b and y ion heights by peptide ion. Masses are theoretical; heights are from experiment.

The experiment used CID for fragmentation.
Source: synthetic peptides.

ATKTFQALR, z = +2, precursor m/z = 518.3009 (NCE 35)
[
964.557=1 [y8]
863.510=12 [y7]
861.483=8 [b8]
748.399=3 [b7]
735.415=99 [y6]
677.362=3 [b6]
634.367=50 [y5]
549.303=3 [b5]
487.299=37 [y4]
482.782=25 [y8 2+]
432.259=100 [y7 2+]
431.245=2 [b8 2+]
402.235=19 [b4]
368.211=2 [y6 2+]
359.240=12 [y3]
339.184=4 [b6 2+]
317.687=1 [y5 2+]
301.187=11 [b3]
288.203=6 [y2]
275.155=10 [b5 2+]
244.153=1 [y4 2+]
175.119=18 [y1]
173.092=2 [b2]
]

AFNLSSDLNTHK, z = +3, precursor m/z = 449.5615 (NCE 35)
[
1014.521=1 [y9]
901.437=2 [y8]
848.415=1 [b8]
814.405=1 [y7]
735.331=1 [b7]
727.373=1 [y6]
638.320=7 [y11 2+]
612.346=1 [y5]
600.786=1 [b11 2+]
564.786=100 [y10 2+]
533.272=1 [b5]
507.764=10 [y9 2+]
499.262=1 [y4]
407.706=2 [y7 2+]
385.219=1 [y3]
364.190=1 [y6 2+]
333.156=3 [b3]
306.677=2 [y5 2+]
284.172=1 [y2]
250.135=1 [y4 2+]
219.113=9 [b2]
193.113=1 [y3 2+]
147.113=1 [y1]
]

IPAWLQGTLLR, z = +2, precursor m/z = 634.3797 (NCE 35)
[
1154.668=4 [y10]
1093.641=2 [b10]
1057.615=18 [y9]
986.578=19 [y8]
980.556=2 [b9]
867.472=1 [b8]
800.499=34 [y7]
766.425=1 [b7]
709.403=6 [b6]
687.415=31 [y6]
581.345=7 [b5]
577.838=100 [y10 2+]
559.356=24 [y5]
529.311=1 [y9 2+]
502.335=3 [y4]
493.793=1 [y8 2+]
468.261=15 [b4]
401.287=3 [y3]
400.753=1 [y7 2+]
344.211=1 [y6 2+]
288.203=2 [y2]
282.181=4 [b3]
211.144=3 [b2]
]

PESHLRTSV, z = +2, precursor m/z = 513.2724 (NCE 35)
[
928.485=10 [y8]
908.458=1 [b8]
821.426=3 [b7]
799.442=100 [y7]
720.379=14 [b6]
712.410=29 [y6]
575.351=45 [y5]
564.278=18 [b5]
464.746=32 [y8 2+]
462.267=46 [y4]
454.733=58 [b8 2+]
451.194=14 [b4]
411.217=14 [b7 2+]
400.225=72 [y7 2+]
360.693=13 [b6 2+]
356.709=9 [y6 2+]
314.135=12 [b3]
306.166=2 [y3]
288.179=1 [y5 2+]
227.103=29 [b2]
226.100=1 [b4 2+]
205.118=2 [y2]
]

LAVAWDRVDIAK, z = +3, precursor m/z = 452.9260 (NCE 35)
[
1026.537=1 [b9]
816.457=1 [y7]
812.441=1 [b7]
701.430=1 [y6]
656.340=1 [b6]
622.343=20 [y11 2+]
605.833=1 [b11 2+]
586.825=100 [y10 2+]
570.314=1 [b10 2+]
545.329=1 [y5]
541.313=1 [b5]
537.291=22 [y9 2+]
513.772=1 [b9 2+]
501.772=7 [y8 2+]
446.261=1 [y4]
408.732=1 [y7 2+]
355.234=1 [b4]
351.219=1 [y6 2+]
331.234=1 [y3]
284.197=2 [b3]
223.634=1 [y4 2+]
218.150=1 [y2]
185.128=13 [b2]
166.121=1 [y3 2+]
147.113=1 [y1]
]

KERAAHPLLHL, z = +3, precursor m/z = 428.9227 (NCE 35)
[
1016.600=1 [b9]
903.516=1 [b8]
871.515=1 [y8]
800.478=1 [y7]
790.432=1 [b7]
729.441=1 [y6]
693.379=24 [b6]
592.382=40 [y5]
578.833=23 [y10 2+]
577.333=100 [b10 2+]
556.320=3 [b5]
508.804=54 [b9 2+]
495.329=14 [y4]
485.283=2 [b4]
452.262=7 [b8 2+]
436.261=1 [y8 2+]
414.246=11 [b3]
400.742=46 [y7 2+]
395.720=6 [b7 2+]
382.245=8 [y3]
365.224=6 [y6 2+]
347.193=86 [b6 2+]
296.694=77 [y5 2+]
278.664=2 [b5 2+]
269.161=9 [y2]
258.145=2 [b2]
248.168=1 [y4 2+]
243.145=6 [b4 2+]
135.084=1 [y2 2+]
132.102=8 [y1]
]

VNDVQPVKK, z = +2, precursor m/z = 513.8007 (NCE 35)
[
927.526=12 [y8]
880.489=11 [b8]
813.483=100 [y7]
752.394=19 [b7]
698.456=56 [y6]
599.388=37 [y5]
556.273=17 [b5]
471.329=95 [y4]
464.267=81 [y8 2+]
428.214=21 [b4]
407.245=26 [y7 2+]
349.732=4 [y6 2+]
329.146=64 [b3]
300.197=2 [y5 2+]
275.208=10 [y2]
236.168=1 [y4 2+]
214.119=22 [b2]
147.113=3 [y1]
]

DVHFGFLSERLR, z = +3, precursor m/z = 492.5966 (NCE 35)
[
1124.621=1 [y9]
1032.479=1 [b9]
977.553=1 [y8]
920.531=1 [y7]
903.436=1 [b8]
816.404=1 [b7]
773.463=1 [y6]
703.320=1 [b6]
680.878=1 [y11 2+]
660.379=1 [y5]
651.336=2 [b11 2+]
631.344=53 [y10 2+]
594.793=2 [b10 2+]
573.347=1 [y4]
562.814=100 [y9 2+]
556.251=1 [b5]
499.230=2 [b4]
489.280=1 [y8 2+]
460.769=2 [y7 2+]
452.222=1 [b8 2+]
444.304=3 [y3]
408.706=1 [b7 2+]
387.235=2 [y6 2+]
352.164=13 [b6 2+]
352.162=13 [b3]
330.693=1 [y5 2+]
288.203=1 [y2]
287.177=1 [y4 2+]
250.119=1 [b4 2+]
222.656=2 [y3 2+]
215.103=2 [b2]
175.119=2 [y1]
]

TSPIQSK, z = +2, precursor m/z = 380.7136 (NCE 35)
[
659.372=1 [y6]
614.314=2 [b6]
572.340=100 [y5]
527.282=1 [b5]
475.287=1 [y4]
399.224=1 [b4]
362.203=10 [y3]
286.674=92 [y5 2+]
234.145=1 [y2]
189.087=38 [b2]
147.113=2 [y1]
]

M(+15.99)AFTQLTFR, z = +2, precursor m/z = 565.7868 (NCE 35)
[
983.531=7 [y8]
956.455=4 [b8]
912.494=82 [y7]
809.386=9 [b7]
765.425=100 [y6]
708.339=19 [b6]
664.378=26 [y5]
595.254=8 [b5]
536.319=33 [y4]
492.269=1 [y8 2+]
467.196=10 [b4]
456.751=5 [y7 2+]
423.235=41 [y3]
383.216=3 [y6 2+]
366.148=45 [b3]
322.187=25 [y2]
219.080=28 [b2]
175.119=3 [y1]
]

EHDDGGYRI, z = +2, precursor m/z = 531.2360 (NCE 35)
[
932.422=1 [y8]
930.370=2 [b8]
795.363=100 [y7]
774.269=2 [b7]
680.336=34 [y6]
611.206=1 [b6]
565.309=44 [y5]
554.184=1 [b5]
508.288=15 [y4]
497.163=9 [b4]
466.715=43 [y8 2+]
465.689=36 [b8 2+]
451.266=10 [y3]
398.185=1 [y7 2+]
387.638=1 [b7 2+]
382.136=11 [b3]
306.106=1 [b6 2+]
288.203=13 [y2]
283.158=1 [y5 2+]
277.596=1 [b5 2+]
267.109=27 [b2]
249.085=56 [b4 2+]
]

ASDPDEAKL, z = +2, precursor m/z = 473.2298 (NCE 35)
[
874.415=5 [y8]
814.358=15 [b8]
787.383=59 [y7]
686.263=21 [b7]
672.356=100 [y6]
615.226=8 [b6]
575.304=4 [y5]
486.183=2 [b5]
460.277=4 [y4]
437.711=6 [y8 2+]
407.682=6 [b8 2+]
394.195=48 [y7 2+]
371.156=1 [b4]
336.682=16 [y6 2+]
331.234=10 [y3]
288.155=1 [y5 2+]
274.103=20 [b3]
260.197=14 [y2]
159.076=10 [b2]
132.102=1 [y1]
]